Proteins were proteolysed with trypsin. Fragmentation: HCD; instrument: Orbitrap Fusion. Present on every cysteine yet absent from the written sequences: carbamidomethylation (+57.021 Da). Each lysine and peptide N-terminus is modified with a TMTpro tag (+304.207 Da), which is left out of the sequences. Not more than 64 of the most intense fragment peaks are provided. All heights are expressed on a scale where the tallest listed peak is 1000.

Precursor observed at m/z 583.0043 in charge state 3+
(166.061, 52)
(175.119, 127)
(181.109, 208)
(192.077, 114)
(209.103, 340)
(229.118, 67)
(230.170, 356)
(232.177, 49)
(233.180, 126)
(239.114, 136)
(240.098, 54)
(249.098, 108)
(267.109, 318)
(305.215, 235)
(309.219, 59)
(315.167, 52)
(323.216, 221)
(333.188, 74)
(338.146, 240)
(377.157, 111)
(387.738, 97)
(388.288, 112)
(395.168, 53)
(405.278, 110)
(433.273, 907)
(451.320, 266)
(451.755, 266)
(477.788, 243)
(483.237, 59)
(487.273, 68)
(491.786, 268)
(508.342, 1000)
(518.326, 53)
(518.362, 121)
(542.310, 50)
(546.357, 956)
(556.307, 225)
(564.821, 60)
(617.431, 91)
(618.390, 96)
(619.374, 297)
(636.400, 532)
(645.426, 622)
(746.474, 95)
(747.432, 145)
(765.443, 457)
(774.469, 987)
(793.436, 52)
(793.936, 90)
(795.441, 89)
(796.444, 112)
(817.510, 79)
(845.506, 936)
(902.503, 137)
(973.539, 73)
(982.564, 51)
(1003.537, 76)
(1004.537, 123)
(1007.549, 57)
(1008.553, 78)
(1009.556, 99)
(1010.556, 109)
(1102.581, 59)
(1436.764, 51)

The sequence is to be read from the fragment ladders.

The uncharged mass of the precursor at m/z 583.0043 (3+) is 1745.991 Da.

Reading the y ions from the C-terminus, with water plus a proton (19.018) as the start:
y1 451.320: +432.302 = K(+304.21)
y2 508.342: +57.022 = G
y3 636.400: +128.058 = Q
y4 765.443: +129.043 = E
y5 902.503: +137.060 = H
y6 973.539: +71.036 = A
y7 1102.581: +129.042 = E
From the final y ion to the full peptide (MH+): 644.42 = a gap that this step does not resolve

b series, read from the N-terminus, beginning at a proton (1.007):
b1 433.273: +432.266 = Q with the terminal +304.21
b2 546.357: +113.084 = L/I
b3 645.426: +99.069 = V
b4 774.469: +129.043 = E
b5 845.506: +71.037 = A
b6 982.564: +137.058 = H

We match the spectrum to QLVEAHEQGK, calculated mass 1745.992 Da. Telling L from I takes more than these masses.

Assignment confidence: 0.99
Annotation: AH-CO internal 181.109, AH internal 209.103, VE internal 229.118, HE-CO internal 239.114, HE-H2O internal 249.098, HE internal 267.109, whole tag 305.215, EAH internal 338.146, HEQ-H2O internal 377.157, HEQ internal 395.168, a1 405.278, b1 433.273, y1 451.320, y5^2 451.755, y6^2 487.273, b6^2 491.786, y2 508.342, a2 518.362, b2 546.357, b7^2 556.307, a3 617.431, y3-H2O 618.390, y3-NH3 619.374, y3 636.400, b3 645.426, a4 746.474, y4-H2O 747.432, y4 765.443, b4 774.469, a5 817.510, b5 845.506, y5 902.503, y6 973.539, b6 982.564, y7 1102.581